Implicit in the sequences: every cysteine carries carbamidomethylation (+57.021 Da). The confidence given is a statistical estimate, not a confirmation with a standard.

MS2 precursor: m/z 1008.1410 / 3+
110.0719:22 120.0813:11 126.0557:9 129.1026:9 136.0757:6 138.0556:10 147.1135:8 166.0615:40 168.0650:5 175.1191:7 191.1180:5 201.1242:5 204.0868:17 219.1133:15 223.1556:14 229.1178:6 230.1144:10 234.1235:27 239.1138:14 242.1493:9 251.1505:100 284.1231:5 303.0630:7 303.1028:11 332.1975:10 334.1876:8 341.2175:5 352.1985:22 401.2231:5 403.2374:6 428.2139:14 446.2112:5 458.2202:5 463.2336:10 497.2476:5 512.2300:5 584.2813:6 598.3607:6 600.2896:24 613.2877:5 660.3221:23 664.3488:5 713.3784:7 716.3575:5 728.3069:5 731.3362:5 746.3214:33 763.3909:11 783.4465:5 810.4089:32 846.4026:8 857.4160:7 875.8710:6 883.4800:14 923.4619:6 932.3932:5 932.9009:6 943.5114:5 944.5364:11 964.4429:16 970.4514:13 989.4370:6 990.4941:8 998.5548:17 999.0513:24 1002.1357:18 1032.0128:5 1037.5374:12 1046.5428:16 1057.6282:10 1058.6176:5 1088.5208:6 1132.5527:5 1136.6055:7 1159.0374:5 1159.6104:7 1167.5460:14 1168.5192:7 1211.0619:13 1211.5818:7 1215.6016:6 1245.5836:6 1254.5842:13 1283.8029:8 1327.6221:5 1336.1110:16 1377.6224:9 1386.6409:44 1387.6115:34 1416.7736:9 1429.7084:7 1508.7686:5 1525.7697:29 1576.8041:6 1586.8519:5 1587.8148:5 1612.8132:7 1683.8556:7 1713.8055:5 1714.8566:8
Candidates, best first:
- IHTYSSPTFCDHCGSLLYGLIHQGMK (99%)
Modified residues: only the fixed ones; Calculated monoisotopic mass: 3021.3936 Da; Precursor error: +2.5 ppm; Cleavages seen: 16 of 25; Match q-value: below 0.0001; Protein: Protein kinase C beta type (PRKCB, P05771); Residues: 106-131; Precursor neutral mass: 3021.401 Da; Order taken from the database: P7-D11, G14-L16, G19-L20, Q23-M25
Fragment matches:
  110.07 imm H
  120.08 imm F
  129.10 y1-H2O
  136.08 imm Y
  147.11 y1
  223.16 a2
  251.15 b2
  334.19 b3-H2O
  352.20 b3
  446.21 y4-NH3
  463.23 y4
  497.25 b4-H2O
  584.28 b5-H2O
  600.29 y5
  713.38 y6
  857.42 y15++
  883.48 y8
  932.39 b16++
  932.90 b16++ M+1
  970.45 y25+++
  1002.14 precursor-H2O+++
  1046.54 y9
  1159.04 y20-NH3++
  1159.61 y10
  1167.55 y20++
  1211.06 y21++
  1245.58 y22-H2O++
  1254.58 y22++
  1336.11 y23++
  1377.62 y24-H2O++
  1386.64 y24++
  1416.77 y13
  1576.80 y14

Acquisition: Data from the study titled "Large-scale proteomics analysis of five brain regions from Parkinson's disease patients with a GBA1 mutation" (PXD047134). Species of origin: Homo sapiens. Conditions of this sample: material: brain tissue; clinical group: idiopathic Parkinson's disease. Proteolysis: trypsin. Acquisition details: instrument Q Exactive HF, fragmentation HCD.